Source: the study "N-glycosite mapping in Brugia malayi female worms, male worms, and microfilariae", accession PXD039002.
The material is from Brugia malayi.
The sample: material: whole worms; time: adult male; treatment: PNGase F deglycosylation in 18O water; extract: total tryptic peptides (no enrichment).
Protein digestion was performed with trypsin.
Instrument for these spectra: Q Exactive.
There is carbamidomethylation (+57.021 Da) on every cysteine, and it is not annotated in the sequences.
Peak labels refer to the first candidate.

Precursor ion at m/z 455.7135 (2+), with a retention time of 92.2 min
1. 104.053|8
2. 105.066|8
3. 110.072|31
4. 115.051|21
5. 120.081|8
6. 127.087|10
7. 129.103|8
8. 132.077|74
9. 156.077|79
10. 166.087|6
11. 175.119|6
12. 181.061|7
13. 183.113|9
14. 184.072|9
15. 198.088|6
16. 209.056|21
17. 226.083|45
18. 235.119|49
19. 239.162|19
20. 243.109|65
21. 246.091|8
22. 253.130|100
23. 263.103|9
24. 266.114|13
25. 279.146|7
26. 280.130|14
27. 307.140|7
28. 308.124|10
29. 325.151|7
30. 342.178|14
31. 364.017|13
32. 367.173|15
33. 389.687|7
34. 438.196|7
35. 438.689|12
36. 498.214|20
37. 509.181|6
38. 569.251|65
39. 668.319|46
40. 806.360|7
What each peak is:
y1 +H: 156.077
y2 +P: 253.130
y3 +N: 367.173
y4 +M: 498.214
y5 +A: 569.251
y6 +V: 668.319
b2 +NQ: 243.109
b3 +V: 342.178
y2-H2O: 235.119
b2-NH3: 226.083
b3-NH3: 325.151
int MN: 246.091
imm. M: 104.053
imm. H: 110.072
Top hit: NQVAMNPH
Assignment confidence: 99%
Monoisotopic mass: 909.4127 Da
Mass error: -0.3 ppm
Matched intensity: 63%
Bond coverage: 6 of 7
Termini: one end was not made by the enzyme
Residues the ladder does not order: N1-Q2